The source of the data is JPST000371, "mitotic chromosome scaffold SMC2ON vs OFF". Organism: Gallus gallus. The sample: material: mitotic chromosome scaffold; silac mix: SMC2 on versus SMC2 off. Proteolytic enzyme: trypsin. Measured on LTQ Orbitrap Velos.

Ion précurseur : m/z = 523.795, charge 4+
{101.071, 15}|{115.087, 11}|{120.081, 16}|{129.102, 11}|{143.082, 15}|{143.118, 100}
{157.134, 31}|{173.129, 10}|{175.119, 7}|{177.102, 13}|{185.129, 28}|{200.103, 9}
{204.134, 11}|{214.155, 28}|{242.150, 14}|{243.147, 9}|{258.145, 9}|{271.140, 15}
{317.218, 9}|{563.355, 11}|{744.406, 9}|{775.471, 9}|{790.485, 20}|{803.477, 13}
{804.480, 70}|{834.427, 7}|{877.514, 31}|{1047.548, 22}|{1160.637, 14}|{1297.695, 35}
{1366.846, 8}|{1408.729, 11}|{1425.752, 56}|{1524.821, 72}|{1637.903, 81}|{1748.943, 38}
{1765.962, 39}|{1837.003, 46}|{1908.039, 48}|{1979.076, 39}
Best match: IAAAQLVQHIGRPVC[Carbamidomethyl]FVGR
Probability: 0.99
PTMs: carbamidomethylation on C15
Molecular formula: C93H154N30O23S
Calculated mass: 2091.1524 Da
Share of listed intensity explained: 67%
Bond coverage: 12 of 18
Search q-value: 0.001
From protein: Replication protein A 14 kDa subunit (RPA3, E1C4C7)
Precursor neutral mass: 2091.151 Da
Order not fixed by the main ion series: G11-R12, P13-G18
Labelled peaks: {"y1 +R": 175.119, "y7": 834.427, "y9 +GR": 1047.548, "y10 +I": 1160.637, "y11 +H": 1297.695, "y12 +Q": 1425.752, "y13 +V": 1524.821, "y14 +L": 1637.903, "y15 +Q": 1765.962, "y16 +A": 1837.003, "y17 +A": 1908.039, "y18 +A": 1979.076, "b2 +IA": 185.129, "y12-17": 1408.729, "y15-17": 1748.943, "a2": 157.134, "int(AA-28)": 115.087, "int(AA)": 143.082, "int(AQ)": 200.103, "int(QL-28)": 214.155, "int(QL)": 242.150, "int(AAQ)": 271.140, "Q immonium": 101.071, "F immonium": 120.081}